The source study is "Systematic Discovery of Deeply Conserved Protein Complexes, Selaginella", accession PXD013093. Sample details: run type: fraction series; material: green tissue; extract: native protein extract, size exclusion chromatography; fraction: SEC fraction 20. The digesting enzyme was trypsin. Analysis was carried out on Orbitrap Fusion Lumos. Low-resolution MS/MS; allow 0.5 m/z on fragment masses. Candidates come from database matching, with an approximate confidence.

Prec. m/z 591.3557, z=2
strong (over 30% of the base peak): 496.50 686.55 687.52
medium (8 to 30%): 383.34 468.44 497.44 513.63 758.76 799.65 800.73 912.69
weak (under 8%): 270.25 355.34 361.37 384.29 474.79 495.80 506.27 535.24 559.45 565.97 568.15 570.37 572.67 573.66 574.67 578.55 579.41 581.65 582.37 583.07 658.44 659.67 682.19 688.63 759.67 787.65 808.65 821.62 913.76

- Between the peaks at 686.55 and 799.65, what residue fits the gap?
  A residue mass of 113.08, that of leucine or isoleucine (L/I), matches the observed gap of 113.10.

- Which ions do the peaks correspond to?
  - b3, 270.25
- a4, 355.34
- y2, 361.37
- b4, 383.34
- b4 13C, 384.29
- a5, 468.44
- b5, 496.50
- b5 13C, 497.44
- y8(2+), 513.63
- y5, 686.55
- y5 13C, 687.52
- y6, 799.65
- y6 13C, 800.73
- b8, 821.62
- y7, 912.69
- y7 13C, 913.76

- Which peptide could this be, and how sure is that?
  GVLLIPVEWR - 0.99